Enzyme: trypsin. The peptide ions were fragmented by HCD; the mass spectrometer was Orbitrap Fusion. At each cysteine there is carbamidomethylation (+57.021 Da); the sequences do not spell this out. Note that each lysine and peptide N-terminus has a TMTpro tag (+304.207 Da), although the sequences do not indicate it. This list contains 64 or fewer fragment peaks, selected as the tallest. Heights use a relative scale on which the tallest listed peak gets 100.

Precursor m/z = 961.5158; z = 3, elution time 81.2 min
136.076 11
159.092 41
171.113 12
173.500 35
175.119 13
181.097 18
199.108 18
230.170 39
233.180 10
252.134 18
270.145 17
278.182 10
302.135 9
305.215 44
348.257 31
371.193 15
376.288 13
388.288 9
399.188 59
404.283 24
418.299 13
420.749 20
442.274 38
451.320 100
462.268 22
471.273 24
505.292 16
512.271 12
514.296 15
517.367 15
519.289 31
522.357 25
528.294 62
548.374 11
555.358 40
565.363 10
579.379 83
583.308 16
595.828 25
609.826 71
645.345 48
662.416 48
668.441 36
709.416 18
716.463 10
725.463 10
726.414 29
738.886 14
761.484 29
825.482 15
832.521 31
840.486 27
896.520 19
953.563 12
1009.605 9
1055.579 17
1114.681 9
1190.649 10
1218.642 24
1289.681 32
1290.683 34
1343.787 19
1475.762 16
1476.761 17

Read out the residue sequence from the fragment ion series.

Neutral mass 2881.526 Da (precursor m/z 961.5158, 3+).

The y ions, taken from the C-terminus, build up from water plus a proton (19.018):
y1 451.320: +432.302 = K(+304.21)
y2 522.357: +71.037 = A
y3 579.379: +57.022 = G
y4 726.414: +147.035 = M(+15.99)
y5 825.482: +99.068 = V
y6 896.520: +71.038 = A
y7 1009.605: +113.085 = L/I
Mass difference, last y ion to MH+: 1872.93 = a gap, left open

Starting from a proton (1.007), the b series reads from the N-terminus:
b1 442.274: +441.267 = H with the terminal +304.21
b2 555.358: +113.084 = L/I
b3 668.441: +113.083 = L/I
b4 725.463: +57.022 = G
b5 840.486: +115.023 = D
b7 1055.579: +215.093 = a gap that may be N + T, or Q + S (this step gives no order)
b8 1218.642: +163.063 = Y
b9 1289.681: +71.039 = A
b10 1475.762: +186.081 = W

The complement of y 1009.605 lies 398.17 from b 1475.762: a gap, left open

What the steps support is HLLGD<gap 215.093>YAW<gap 398.17>LAVM[Oxidation]GAK; they leave the rest open. I and L are not distinguished.

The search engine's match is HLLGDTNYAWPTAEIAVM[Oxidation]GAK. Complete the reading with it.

215.093: TN, 215.091 by calculation
398.17: PTAE, 398.180 by calculation
The whole peptide comes to 2881.529 Da, against 2881.526 measured.

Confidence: 99%
Peak labels: {"imm. Y": 136.076, "imm. W": 159.092, "internal-LG": 171.113, "internal-PT-H2O": 181.097, "internal-PT": 199.108, "internal-PTA-H2O": 252.134, "internal-PTA": 270.145, "b2^2+": 278.182, "internal-TAE": 302.135, "whole tag": 305.215, "internal-PTAE": 399.188, "b5^2+": 420.749, "b1": 442.274, "y1": 451.320, "b6-H2O^2+": 462.268, "b6^2+": 471.273, "internal-PTAEI": 512.271, "b7-H2O^2+": 519.289, "y2": 522.357, "b7^2+": 528.294, "b2": 555.358, "y3": 579.379, "internal-PTAEIA": 583.308, "b8^2+": 609.826, "b9^2+": 645.345, "y4-CH4SO": 662.416, "b3": 668.441, "b4": 725.463, "y4": 726.414, "y5-CH4SO": 761.484, "y5": 825.482, "y6-CH4SO": 832.521, "b5": 840.486, "y6": 896.520, "y7": 1009.605, "b7": 1055.579, "a8": 1190.649, "b8": 1218.642, "b9": 1289.681, "b9 isotope": 1290.683, "y11-CH4SO": 1343.787, "b10": 1475.762, "b10 isotope": 1476.761}